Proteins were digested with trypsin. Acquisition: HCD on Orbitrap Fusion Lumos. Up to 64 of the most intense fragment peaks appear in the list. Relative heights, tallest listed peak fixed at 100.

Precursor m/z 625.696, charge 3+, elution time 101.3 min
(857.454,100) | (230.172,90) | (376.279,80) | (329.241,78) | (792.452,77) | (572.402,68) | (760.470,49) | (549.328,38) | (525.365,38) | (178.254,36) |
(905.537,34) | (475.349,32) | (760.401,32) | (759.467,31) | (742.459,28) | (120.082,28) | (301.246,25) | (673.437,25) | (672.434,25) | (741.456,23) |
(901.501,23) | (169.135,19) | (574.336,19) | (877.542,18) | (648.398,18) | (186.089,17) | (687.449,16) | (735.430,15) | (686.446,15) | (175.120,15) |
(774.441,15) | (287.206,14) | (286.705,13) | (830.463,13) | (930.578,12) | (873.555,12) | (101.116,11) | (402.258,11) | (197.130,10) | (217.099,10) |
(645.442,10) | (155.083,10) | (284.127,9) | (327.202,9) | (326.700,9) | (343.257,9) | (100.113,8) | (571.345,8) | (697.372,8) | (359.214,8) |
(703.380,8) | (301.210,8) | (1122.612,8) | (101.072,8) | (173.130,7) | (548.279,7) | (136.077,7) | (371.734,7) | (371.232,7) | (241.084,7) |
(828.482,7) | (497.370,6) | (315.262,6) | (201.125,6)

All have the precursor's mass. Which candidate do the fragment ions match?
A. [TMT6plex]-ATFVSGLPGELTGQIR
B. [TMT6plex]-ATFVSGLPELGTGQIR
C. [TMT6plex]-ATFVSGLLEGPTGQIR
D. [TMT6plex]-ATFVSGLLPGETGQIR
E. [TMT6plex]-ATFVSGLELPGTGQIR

D: [TMT6plex]-ATFVSGLLPGETGQIR. Matched b and y ion counts: 9 for A, 9 for B, 10 for C, 12 for D and 9 for E.

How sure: very high
Explained peaks:
- 101.072: imm Q
- 120.082: imm F
- 175.120: y1
- 230.172: cleaved tag
- 284.127: PGE internal
- 301.210: b1
- 371.232: SGLL internal
- 402.258: b2
- 549.328: b3
- 574.336: y5
- 648.398: b4
- 703.380: y6
- 735.430: b5
- 760.401: y7
- 774.441: b6-H2O
- 792.452: b6
- 857.454: y8
- 877.542: a7
- 905.537: b7
Likely also present: [TMT6plex]-VPVFSLGQENPVK[TMT6plex], charge 3, m/z 624.71; its peaks: y1 376.279, y2 475.349, b3 525.365, y3 572.402, b4 672.434, y4 686.446, b5 759.467